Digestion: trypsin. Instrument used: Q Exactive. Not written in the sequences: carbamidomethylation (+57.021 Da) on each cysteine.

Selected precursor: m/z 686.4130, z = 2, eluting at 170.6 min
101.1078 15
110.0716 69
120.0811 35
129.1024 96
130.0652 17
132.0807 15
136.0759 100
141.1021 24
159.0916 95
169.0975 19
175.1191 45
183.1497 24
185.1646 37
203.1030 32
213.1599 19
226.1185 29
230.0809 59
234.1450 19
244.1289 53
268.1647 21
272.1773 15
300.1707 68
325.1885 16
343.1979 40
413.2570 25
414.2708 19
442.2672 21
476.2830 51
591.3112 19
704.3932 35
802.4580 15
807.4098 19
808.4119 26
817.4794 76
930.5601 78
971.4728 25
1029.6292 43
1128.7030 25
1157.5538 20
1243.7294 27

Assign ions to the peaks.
[(175.12, "y1+"), (476.28, "y4+"), (591.31, "y5+"), (704.39, "y6+"), (817.48, "y7+"), (930.56, "y8+"), (1029.63, "y9+"), (1128.70, "y10+"), (1243.73, "y11+"), (244.13, "b2+"), (343.20, "b3+"), (442.27, "b4+"), (226.12, "b2-H2O+"), (325.19, "b3-H2O+"), (101.11, "a1+"), (414.27, "a4+")]

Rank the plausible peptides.
KDVVILLDSITR
Certainty: 0.99
Other contenders: nothing close